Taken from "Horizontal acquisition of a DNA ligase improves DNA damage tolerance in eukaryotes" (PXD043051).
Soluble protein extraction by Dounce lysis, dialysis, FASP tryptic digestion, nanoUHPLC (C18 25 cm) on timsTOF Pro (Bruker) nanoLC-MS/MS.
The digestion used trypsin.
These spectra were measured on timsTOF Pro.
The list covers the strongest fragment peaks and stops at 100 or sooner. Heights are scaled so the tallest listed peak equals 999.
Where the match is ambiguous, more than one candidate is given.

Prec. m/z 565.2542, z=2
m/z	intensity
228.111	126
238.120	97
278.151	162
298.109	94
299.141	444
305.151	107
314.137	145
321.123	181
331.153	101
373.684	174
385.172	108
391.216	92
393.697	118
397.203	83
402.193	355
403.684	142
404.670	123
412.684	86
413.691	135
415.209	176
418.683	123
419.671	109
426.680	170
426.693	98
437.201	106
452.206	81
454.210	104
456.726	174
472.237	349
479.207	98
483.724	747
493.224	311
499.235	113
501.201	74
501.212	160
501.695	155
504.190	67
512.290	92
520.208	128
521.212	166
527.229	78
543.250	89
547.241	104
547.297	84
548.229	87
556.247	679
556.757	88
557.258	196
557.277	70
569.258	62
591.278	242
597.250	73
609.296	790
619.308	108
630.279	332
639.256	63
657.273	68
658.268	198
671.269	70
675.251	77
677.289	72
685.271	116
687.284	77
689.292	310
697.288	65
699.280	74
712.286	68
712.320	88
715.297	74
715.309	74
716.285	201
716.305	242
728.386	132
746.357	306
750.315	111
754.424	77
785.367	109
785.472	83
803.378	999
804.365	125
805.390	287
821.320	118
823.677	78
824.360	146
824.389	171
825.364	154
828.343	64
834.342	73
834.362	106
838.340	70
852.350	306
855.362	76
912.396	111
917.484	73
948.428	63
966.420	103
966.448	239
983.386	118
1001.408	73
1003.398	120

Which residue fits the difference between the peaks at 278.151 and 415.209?
Taking the difference yields 137.058, in agreement with histidine (H), residue mass 137.059.

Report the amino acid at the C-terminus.
That is lysine (K).

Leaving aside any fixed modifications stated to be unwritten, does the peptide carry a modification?
Modifications to report: none.

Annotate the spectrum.
  228.111 y4-NH3++
  278.151 y2
  299.141 a2
  305.151 y5++
  373.684 y6++
  397.203 y3-H2O
  402.193 y7++
  415.209 y3
  426.680 b7++
  472.237 y4
  483.724 y8++
  493.224 a4
  521.212 b4
  556.247 parent-H2O++
  609.296 y5
  630.279 a5
  658.268 b5
  697.288 b6-H2O
  715.297 b6
  746.357 y6
  803.378 y7
  824.360 a7
  825.364 a7 isotope
  834.342 b7-H2O
  852.350 b7
  966.448 y8
  983.386 b8

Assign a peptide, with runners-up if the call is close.
YYGHHGHMK
Conf.: 99%

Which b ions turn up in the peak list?
b4, b5, b6, b7 and b8.

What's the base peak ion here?
At m/z 803.378 the ion is y7, which denotes the last 7 residues (GHHGHMK), charge 1+.

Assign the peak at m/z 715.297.
The peak at m/z 715.297 comes from b6, that is, the first 6 residues (YYGHHG), charge 1+.